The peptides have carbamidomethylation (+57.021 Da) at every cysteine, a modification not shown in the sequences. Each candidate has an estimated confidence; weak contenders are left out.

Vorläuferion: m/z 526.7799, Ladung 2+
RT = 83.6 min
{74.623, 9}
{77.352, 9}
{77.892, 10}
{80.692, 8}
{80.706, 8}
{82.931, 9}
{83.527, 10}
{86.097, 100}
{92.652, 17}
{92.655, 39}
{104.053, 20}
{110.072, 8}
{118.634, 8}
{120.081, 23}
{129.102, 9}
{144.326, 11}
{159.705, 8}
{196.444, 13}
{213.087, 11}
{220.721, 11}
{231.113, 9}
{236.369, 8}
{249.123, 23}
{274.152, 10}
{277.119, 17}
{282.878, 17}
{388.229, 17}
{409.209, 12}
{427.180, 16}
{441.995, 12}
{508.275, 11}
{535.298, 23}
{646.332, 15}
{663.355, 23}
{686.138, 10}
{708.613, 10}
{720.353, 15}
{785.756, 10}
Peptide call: EFLQFVNR (confident)
Elemental formula: C49H73N13O13
Theoretical neutral mass: 1051.5451 Da
Precursor error: +0.2 ppm
Share of listed intensity explained: 40%
Bond coverage: 4 of 7
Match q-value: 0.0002
Protein match: Aspartyl aminopeptidase (DNPEP, A0A671YWU3)
Position in protein: 17-24
Taxon: Sparus aurata
Fragment assignments:
388.229 y3
535.298 y4
663.355 y5
277.119 b2
646.332 y5-NH3
249.123 a2
86.097 imm. L/I
120.081 imm. F

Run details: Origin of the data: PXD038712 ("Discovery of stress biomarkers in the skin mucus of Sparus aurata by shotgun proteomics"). The sample was obtained from Sparus aurata. The sample: material: skin mucus; treatment: hypoxia. Enzymatic digestion was performed using trypsin. Note that the instrument was Q Exactive.